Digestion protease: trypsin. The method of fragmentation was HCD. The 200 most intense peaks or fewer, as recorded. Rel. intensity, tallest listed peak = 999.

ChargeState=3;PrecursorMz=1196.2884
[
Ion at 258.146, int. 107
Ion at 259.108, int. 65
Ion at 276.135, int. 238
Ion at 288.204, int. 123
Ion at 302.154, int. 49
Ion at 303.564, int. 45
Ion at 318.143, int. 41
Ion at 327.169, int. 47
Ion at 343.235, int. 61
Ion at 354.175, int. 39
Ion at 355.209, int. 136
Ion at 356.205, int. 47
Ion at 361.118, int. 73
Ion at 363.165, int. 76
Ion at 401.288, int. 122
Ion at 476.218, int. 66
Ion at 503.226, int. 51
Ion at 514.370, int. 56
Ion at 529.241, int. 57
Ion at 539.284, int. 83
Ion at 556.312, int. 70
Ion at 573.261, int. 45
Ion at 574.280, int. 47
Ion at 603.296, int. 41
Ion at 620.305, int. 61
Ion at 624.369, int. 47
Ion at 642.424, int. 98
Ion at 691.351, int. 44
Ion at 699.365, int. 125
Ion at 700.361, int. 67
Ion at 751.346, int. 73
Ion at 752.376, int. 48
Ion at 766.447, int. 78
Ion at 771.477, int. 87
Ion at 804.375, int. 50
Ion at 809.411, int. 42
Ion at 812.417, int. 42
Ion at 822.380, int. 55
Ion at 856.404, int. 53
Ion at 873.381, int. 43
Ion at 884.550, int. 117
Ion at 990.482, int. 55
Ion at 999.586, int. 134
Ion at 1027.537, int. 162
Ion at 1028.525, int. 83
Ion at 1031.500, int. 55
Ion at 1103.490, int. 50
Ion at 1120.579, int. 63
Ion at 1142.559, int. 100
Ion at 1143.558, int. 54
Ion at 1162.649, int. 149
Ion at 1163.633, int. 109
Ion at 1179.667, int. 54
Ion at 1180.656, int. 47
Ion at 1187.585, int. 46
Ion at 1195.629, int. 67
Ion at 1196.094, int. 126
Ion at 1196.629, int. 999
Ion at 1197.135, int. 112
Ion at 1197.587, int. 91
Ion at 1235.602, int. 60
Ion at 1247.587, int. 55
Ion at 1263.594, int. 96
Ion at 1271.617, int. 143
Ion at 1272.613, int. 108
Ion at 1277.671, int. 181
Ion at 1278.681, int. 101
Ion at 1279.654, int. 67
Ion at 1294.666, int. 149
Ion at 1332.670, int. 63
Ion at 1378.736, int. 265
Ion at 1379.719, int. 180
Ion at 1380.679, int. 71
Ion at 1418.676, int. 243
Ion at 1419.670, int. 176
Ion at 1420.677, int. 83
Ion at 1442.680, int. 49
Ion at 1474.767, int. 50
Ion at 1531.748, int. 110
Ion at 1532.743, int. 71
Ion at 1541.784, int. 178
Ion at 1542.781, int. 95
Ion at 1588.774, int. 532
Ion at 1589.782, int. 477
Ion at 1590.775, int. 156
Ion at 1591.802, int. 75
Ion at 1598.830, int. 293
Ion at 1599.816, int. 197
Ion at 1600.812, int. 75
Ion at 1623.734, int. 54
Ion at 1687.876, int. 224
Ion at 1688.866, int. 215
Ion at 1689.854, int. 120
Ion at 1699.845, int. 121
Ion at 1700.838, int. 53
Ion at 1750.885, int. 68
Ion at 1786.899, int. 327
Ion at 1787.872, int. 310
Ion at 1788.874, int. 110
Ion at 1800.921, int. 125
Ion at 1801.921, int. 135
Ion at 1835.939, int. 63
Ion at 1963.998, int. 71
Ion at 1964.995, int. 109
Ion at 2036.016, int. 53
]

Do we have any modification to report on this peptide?
None.

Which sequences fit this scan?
{"SIGIANPISLNVNSYGTVSTGYTDYDLEQIILR": "secure"}

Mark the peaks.
m/z 288.204: y2+ +LR
m/z 401.288: y3+ +I
m/z 514.370: y4+ +I
m/z 642.424: y5+ +Q
m/z 771.477: y6+ +E
m/z 884.550: y7+ +L
m/z 999.586: y8+ +D
m/z 1162.649: y9+ +Y
m/z 1277.671: y10+ +D
m/z 1378.736: y11+ +T
m/z 1541.784: y12+ +Y
m/z 1598.830: y13+ +G
m/z 1699.845: y14+ +T
m/z 1786.899: y15+ +S
m/z 258.146: b3+ +SIG
m/z 556.312: b6+ +IAN
m/z 766.447: b8+ +PI
m/z 1179.667: b12+
m/z 1800.921: b18+
m/z 539.284: b6-NH3+
m/z 624.369: internal-PISLNV
m/z 1278.681: y10+ iso1
m/z 1542.781: y12+ iso1
m/z 1700.838: y14+ iso1
m/z 1801.921: b18+ iso1